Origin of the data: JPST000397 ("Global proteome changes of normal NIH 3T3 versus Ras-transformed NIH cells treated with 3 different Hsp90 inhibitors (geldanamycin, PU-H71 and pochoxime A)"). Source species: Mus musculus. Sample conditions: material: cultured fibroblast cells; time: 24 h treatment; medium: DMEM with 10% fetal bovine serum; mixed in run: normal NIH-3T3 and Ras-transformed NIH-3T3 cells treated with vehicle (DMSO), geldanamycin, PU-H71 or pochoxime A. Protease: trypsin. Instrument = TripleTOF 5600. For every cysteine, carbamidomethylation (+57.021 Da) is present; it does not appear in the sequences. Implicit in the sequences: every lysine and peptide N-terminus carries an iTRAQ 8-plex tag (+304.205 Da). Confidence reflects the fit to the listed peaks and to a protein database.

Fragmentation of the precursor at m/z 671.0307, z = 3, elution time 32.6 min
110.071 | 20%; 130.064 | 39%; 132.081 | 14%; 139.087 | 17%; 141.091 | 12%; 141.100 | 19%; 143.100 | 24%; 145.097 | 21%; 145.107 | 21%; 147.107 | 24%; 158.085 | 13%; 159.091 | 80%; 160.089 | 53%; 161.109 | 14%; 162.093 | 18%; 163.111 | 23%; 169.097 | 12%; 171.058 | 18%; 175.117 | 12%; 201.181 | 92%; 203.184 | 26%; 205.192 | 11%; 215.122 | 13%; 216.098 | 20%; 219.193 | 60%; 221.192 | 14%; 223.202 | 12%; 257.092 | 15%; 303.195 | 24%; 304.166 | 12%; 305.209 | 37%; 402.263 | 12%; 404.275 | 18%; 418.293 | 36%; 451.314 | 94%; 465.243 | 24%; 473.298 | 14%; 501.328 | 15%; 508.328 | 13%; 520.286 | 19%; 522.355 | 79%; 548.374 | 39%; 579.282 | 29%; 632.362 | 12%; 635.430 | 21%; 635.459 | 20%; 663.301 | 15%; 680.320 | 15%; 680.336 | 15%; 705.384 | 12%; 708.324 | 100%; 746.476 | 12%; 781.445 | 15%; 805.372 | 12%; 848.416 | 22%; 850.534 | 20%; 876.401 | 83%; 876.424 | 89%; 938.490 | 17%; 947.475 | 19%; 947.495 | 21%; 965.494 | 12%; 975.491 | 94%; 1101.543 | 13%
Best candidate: CNEPAVWSQLAK
Confidence in the match: near certain, 99%
Elemental formula: C75[13C]14H143N23[15N]2O25S
Calculated monoisotopic mass: 2010.0818 Da
Explained intensity: 41%
Bonds covered: 10 of 11
Precursor neutral mass: 2010.070 Da
Identified fragments: immonium W = 159.091; tag ion = 305.209; y1 = 451.314; b1 = 465.243; y2 = 522.355; b2 = 579.282; y3 = 635.430; a3 = 680.336; b3 = 708.324; y4-NH3 = 746.476; b4 = 805.372; a5 = 848.416; y5 = 850.534; b5 = 876.424; a6 = 947.495; b6 = 975.491